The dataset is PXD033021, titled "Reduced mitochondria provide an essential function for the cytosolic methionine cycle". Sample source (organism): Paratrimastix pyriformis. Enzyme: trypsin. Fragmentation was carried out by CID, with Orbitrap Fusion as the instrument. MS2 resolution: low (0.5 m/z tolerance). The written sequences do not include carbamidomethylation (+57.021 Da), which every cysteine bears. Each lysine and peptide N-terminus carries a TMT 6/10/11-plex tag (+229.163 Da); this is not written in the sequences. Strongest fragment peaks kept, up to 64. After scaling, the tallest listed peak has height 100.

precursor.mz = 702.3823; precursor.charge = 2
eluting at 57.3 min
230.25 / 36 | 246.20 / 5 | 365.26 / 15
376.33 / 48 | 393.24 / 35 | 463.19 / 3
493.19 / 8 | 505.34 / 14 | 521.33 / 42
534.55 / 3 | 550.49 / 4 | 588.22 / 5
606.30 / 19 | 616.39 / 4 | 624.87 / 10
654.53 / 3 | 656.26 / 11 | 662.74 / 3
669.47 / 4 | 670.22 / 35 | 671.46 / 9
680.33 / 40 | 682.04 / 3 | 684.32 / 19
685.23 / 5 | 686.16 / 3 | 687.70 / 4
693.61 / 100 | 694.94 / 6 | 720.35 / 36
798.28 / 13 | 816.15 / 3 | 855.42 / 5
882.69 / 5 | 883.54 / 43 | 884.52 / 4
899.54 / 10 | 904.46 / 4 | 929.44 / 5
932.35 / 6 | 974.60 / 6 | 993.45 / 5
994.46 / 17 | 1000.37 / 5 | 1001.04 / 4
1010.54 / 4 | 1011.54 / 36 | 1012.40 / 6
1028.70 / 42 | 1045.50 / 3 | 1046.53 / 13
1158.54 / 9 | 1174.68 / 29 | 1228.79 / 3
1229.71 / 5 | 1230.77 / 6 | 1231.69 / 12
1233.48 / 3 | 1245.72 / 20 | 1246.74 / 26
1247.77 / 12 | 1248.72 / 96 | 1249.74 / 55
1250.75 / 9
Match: YQYNTEK
Posterior probability: 0.99
Other contenders: n/a
Modified residues: only the fixed ones; Calculated mass: 1402.7498 Da; Precursor mass error: +0.2 ppm; Matched intensity: 46%; Cleavages seen: 6 of 6; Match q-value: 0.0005; Protein match: Transcription initiation factor TFIID subunit 12 (PAPYR_9795, A0ABQ8UBR0); Species: Paratrimastix pyriformis
Fragment ions: [(365.26, "a1+"), (376.33, "y1+"), (393.24, "b1+"), (493.19, "a2+"), (505.34, "y2+"), (521.33, "b2+"), (606.30, "y3+"), (656.26, "a3+"), (684.32, "b3+"), (685.23, "b3+ iso1"), (693.61, "prec-H2O++"), (720.35, "y4+"), (798.28, "b4+"), (883.54, "y5+"), (884.52, "y5+ iso1"), (899.54, "b5+"), (993.45, "y6-H2O+"), (994.46, "y6-NH3+"), (1010.54, "b6-H2O+"), (1011.54, "y6+"), (1012.40, "y6+ iso1")]